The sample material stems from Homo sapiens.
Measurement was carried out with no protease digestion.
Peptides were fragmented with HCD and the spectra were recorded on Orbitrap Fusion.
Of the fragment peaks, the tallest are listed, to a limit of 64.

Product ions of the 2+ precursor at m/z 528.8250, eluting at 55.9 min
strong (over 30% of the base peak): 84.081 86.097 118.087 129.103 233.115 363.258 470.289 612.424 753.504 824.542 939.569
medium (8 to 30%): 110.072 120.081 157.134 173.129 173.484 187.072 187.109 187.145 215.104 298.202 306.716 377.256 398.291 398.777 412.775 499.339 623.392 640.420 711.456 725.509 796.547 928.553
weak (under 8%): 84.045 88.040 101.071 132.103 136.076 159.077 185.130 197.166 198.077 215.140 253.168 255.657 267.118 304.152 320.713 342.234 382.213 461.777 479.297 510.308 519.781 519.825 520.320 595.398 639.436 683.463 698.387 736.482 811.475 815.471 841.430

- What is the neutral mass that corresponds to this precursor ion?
  Computed: 1055.635 Da. Method: (m/z − 1.00728) × 2.

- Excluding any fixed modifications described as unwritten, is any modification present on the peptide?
  None.

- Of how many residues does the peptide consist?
  Its length is 9 residues.

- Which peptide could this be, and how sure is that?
  KLREIIADV
Assignment confidence: 0.99

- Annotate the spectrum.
  imm(E-H2O) at 84.05 | imm(K-NH3) at 84.08 | imm(L/I) at 86.10 | imm(D) at 88.04 | y1+ at 118.09 | internal IA-CO at 157.13 | internal AD-CO at 159.08 | internal IA at 185.13 | internal AD at 187.07 | y2-H2O+ at 215.10 | y2+ at 233.12 | b4-NH3++ at 255.66 | y3+ at 304.15 | b5++ at 320.71 | b6++ at 377.26 | b3+ at 398.29 | b7++ at 412.78 | b8-NH3++ at 461.78 | b8++ at 470.29 | b4-NH3+ at 510.31 | p-H2O++ at 519.83 | p-NH3++ at 520.32 | a5+ at 612.42 | b5-NH3+ at 623.39 | b5+ at 640.42 | a6+ at 725.51 | b6-NH3+ at 736.48 | b6+ at 753.50 | a7+ at 796.55 | y7+ at 815.47 | b7+ at 824.54 | y8+ at 928.55 | b8+ at 939.57